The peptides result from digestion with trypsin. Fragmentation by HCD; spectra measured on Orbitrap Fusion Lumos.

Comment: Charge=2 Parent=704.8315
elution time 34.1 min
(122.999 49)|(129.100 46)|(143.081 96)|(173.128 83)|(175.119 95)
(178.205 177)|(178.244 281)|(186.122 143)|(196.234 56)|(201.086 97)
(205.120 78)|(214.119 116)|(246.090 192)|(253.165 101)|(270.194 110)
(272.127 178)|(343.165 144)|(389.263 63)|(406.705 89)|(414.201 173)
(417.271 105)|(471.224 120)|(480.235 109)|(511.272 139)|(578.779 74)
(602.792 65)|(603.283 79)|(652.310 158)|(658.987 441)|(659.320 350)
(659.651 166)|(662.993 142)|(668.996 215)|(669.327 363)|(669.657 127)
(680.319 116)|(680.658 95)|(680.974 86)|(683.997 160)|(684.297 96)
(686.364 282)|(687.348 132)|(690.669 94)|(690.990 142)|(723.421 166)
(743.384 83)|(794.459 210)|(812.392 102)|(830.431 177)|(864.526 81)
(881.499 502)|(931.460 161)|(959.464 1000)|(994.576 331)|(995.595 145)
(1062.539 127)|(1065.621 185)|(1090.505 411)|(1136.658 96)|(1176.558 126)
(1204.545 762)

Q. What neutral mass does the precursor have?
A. The expression (m/z − 1.00728) × 2 evaluates to 1407.648 Da.

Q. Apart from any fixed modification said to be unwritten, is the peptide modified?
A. None to report.

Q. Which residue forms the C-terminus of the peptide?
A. Serine (S).

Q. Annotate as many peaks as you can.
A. y2 205.120; b2 270.194; b6 686.364; b7 743.384; b8 830.431; b9 959.464; b9 2+ 480.235; b10 1090.505; b11 1204.545; b12 2+ 652.310; b2-NH3 253.165; b8-H2O 2+ 406.705; b9-H2O 2+ 471.224; a3 389.263; a11 1176.558

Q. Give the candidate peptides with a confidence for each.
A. LRFPGDGSEMNVS 0.99
Likely also present: AAEAALSALVHQAR/2 at m/z 704.39, with b2 143.081; y1 175.119; b3 272.127; b4 343.165; b5 414.201; y8 881.499; y10 1065.621; y11 1136.658